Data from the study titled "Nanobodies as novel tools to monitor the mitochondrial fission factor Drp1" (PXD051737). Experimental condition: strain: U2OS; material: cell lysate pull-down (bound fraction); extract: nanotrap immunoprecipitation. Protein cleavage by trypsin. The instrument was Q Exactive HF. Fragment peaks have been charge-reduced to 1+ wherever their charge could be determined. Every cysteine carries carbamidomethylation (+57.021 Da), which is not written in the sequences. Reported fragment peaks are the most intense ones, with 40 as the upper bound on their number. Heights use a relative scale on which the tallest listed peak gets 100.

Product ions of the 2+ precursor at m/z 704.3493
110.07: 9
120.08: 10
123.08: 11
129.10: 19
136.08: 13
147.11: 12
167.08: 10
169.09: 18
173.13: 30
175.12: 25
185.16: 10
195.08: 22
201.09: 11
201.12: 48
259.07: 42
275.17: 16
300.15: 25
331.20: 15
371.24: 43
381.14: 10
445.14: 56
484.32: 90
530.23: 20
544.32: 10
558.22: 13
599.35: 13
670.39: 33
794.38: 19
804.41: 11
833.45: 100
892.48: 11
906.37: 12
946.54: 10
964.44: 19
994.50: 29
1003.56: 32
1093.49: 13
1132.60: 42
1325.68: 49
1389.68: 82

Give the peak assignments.
136.08 -> Imm-Y, 175.12 -> y1, 259.07 -> b2-NH3, 300.15 -> internal-EGI, 371.24 -> y3, 445.14 -> b4-NH3, 484.32 -> y4, 558.22 -> b5-NH3, 599.35 -> y5, 670.39 -> y6, 833.45 -> y7, 906.37 -> b8-H2O, 946.54 -> y8, 1003.56 -> y9, 1132.60 -> y10

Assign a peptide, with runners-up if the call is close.
QM[+15.9949]EGIYADIPVR (0.99)

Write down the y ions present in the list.
y1, y3, y4, y5, y6, y7, y8, y9 and y10.

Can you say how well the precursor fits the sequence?
Theoretical m/z = 704.3505, thus error = -1.7 ppm.

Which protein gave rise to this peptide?
Nuclear prelamin A recognition factor (NARF, Q9UHQ1), residues 399 to 410.

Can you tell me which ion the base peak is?
At m/z 833.45: y7, corresponding to the last 7 residues (YADIPVR), charge 1+.